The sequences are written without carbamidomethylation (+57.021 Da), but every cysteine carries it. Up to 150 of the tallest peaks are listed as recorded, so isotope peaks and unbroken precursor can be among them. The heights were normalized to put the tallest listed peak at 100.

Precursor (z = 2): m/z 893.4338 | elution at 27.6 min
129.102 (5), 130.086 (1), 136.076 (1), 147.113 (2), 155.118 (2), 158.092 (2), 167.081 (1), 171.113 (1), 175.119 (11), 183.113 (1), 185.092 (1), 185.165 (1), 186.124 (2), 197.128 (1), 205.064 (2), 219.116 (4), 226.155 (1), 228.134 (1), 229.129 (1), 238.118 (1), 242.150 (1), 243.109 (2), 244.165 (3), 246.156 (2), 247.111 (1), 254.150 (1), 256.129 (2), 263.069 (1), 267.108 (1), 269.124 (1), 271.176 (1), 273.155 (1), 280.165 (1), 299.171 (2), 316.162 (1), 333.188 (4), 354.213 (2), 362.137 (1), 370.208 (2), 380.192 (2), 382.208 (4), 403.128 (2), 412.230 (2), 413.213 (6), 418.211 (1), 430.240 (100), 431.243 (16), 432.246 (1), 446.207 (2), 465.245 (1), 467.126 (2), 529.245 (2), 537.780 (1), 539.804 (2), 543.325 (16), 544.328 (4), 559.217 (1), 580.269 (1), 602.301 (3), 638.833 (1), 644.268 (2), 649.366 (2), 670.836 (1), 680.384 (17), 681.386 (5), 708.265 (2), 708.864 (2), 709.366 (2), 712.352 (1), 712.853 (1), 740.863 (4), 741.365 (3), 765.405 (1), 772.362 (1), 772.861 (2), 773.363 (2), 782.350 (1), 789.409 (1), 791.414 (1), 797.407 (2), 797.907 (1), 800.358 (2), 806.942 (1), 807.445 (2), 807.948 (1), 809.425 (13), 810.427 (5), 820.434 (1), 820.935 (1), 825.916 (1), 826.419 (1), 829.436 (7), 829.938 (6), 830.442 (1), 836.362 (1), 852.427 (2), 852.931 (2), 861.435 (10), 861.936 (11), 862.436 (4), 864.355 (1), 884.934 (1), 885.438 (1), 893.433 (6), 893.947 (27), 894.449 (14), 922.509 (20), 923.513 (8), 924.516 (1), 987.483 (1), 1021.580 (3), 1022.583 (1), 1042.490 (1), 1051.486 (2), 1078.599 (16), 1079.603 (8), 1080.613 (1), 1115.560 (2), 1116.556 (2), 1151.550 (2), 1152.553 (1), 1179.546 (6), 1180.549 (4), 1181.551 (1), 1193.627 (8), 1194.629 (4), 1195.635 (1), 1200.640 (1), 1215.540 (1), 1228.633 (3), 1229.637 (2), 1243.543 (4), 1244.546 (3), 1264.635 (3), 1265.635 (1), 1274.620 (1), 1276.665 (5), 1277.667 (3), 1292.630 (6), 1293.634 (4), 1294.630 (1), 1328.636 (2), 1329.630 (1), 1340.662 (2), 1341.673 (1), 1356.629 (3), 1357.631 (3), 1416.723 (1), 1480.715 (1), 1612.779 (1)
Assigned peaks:
175.12  y1 +R
246.16  y2 +A
333.19  y3 +S
430.24  y4 +P
543.33  y5 +I
680.38  y6 +H
809.43  y7 +E
922.51  y8 +L
1021.58  y9 +V
1078.60  y10 +G
539.80  y10++
1193.63  y11 +D
1340.66  y12 +M[Oxidation]
670.84  y12++
772.86  y14++ +GM[Oxidation]
242.15  b3 +AGL
299.17  b4 +G
446.21  b5 +M[Oxidation]
708.27  b7 +M[Oxidation]D
864.36  b9 +GV
1243.54  b12 +LEH
1356.63  b13 +I
158.09  y1-NH3
229.13  y2-NH3
316.16  y3-NH3
412.23  y4-H2O
413.21  y4-NH3
791.41  y7-H2O
1276.67  y12-CH4SO
638.83  y12-CH4SO++
1480.72  y14-CH4SO
740.86  y14-CH4SO++
382.21  b5-CH4SO
529.25  b6-CH4SO
644.27  b7-CH4SO
800.36  b9-CH4SO
1042.49  b11-CH4SO
1179.55  b12-CH4SO
1292.63  b13-CH4SO
271.18  a4
418.21  a5
836.36  a9
1328.64  a13
861.44  precursor-CH4SO++
893.43  precursor++
167.08  internal-PS-H2O
171.11  internal-GL
185.09  internal-PS
205.06  internal-GM[Oxidation]
228.13  internal-GLG
238.12  internal-PSA-H2O
256.13  internal-PSA
263.07  internal-M[Oxidation]D
267.11  internal-EH
380.19  internal-LEH
467.13  internal-GM[Oxidation]M[Oxidation]D
431.24  y4 isotope
432.25  y4 2nd isotope
544.33  y5 isotope
681.39  y6 isotope
741.37  y14-CH4SO++ isotope
773.36  y14++ isotope
810.43  y7 isotope
861.94  precursor-CH4SO++ isotope
862.44  precursor-CH4SO++ 2nd isotope
923.51  y8 isotope
924.52  y8 2nd isotope
1022.58  y9 isotope
1079.60  y10 isotope
1080.61  y10 2nd isotope
1180.55  b12-CH4SO isotope
1181.55  b12-CH4SO 2nd isotope
1194.63  y11 isotope
1195.64  y11 2nd isotope
1244.55  b12 isotope
1277.67  y12-CH4SO isotope
1293.63  b13-CH4SO isotope
1294.63  b13-CH4SO 2nd isotope
1329.63  a13 isotope
1341.67  y12 isotope
1357.63  b13 isotope
Likeliest peptide: AGLGM[Oxidation]M[Oxidation]DGVLEHIPSAR (prob. 99%)
Mods: oxidation on M5 and oxidation on M6; Elemental formula: C74H124N22O25S2; Monoisotopic mass: 1784.8549 Da; Error: -1.1 ppm; Intensity explained: 73%; Bonds covered: 14 of 16; Protein's organism: Aliivibrio salmonicida; Precursor neutral mass: 1784.853 Da; Residues whose order the peaks leave open: A1-L3

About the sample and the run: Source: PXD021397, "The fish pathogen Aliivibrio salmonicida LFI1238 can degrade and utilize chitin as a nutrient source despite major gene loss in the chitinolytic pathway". The sample is from Aliivibrio salmonicida LFI1238. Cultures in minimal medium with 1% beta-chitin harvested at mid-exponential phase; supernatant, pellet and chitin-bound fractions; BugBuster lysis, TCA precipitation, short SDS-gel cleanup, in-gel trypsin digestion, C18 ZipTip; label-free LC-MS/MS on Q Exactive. The sample: strain: LFI1238; medium: minimal medium with 1% beta-chitin as sole carbon source; time: mid-exponential phase. Proteolysis was carried out with trypsin. Instrument used: Q Exactive. Fragmentation used: HCD.